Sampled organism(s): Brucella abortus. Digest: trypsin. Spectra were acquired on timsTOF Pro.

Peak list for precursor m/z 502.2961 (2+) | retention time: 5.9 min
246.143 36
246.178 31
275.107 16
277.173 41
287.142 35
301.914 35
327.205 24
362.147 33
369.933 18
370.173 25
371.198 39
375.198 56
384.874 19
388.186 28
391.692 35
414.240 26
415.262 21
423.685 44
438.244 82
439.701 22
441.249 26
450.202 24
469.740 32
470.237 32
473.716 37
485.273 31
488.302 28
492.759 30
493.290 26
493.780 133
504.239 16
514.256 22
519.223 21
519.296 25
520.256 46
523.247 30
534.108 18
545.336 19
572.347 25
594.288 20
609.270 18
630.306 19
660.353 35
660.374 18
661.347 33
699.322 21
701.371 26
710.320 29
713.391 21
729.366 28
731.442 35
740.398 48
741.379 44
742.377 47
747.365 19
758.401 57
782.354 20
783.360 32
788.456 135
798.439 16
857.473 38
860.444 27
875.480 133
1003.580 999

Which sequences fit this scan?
{"KSKDGLEVK": "99%"}

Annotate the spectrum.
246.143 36 n/a
246.178 31 y2
275.107 16 n/a
277.173 41 n/a
287.142 35 n/a
301.914 35 n/a
327.205 24 b3-NH3
362.147 33 n/a
369.933 18 n/a
370.173 25 n/a
371.198 39 b7-NH3(2+)
375.198 56 n/a
384.874 19 n/a
388.186 28 n/a
391.692 35 n/a
414.240 26 n/a
415.262 21 n/a
423.685 44 n/a
438.244 82 y8(2+)
439.701 22 n/a
441.249 26 b4-H2O
450.202 24 n/a
469.740 32 n/a
470.237 32 n/a
473.716 37 n/a
485.273 31 n/a
488.302 28 y4
492.759 30 n/a
493.290 26 precursor-H2O(2+)
493.780 133 precursor-NH3(2+)
504.239 16 n/a
514.256 22 n/a
519.223 21 n/a
519.296 25 n/a
520.256 46 n/a
523.247 30 n/a
534.108 18 n/a
545.336 19 y5
572.347 25 n/a
594.288 20 n/a
609.270 18 n/a
630.306 19 n/a
660.353 35 y6
660.374 18 n/a
661.347 33 n/a
699.322 21 n/a
701.371 26 n/a
710.320 29 n/a
713.391 21 n/a
729.366 28 n/a
731.442 35 n/a
740.398 48 b7-H2O
741.379 44 b7-NH3
742.377 47 n/a
747.365 19 n/a
758.401 57 b7
782.354 20 n/a
783.360 32 n/a
788.456 135 y7
798.439 16 n/a
857.473 38 b8
860.444 27 n/a
875.480 133 y8
1003.580 999 precursor

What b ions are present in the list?
b7 and b8.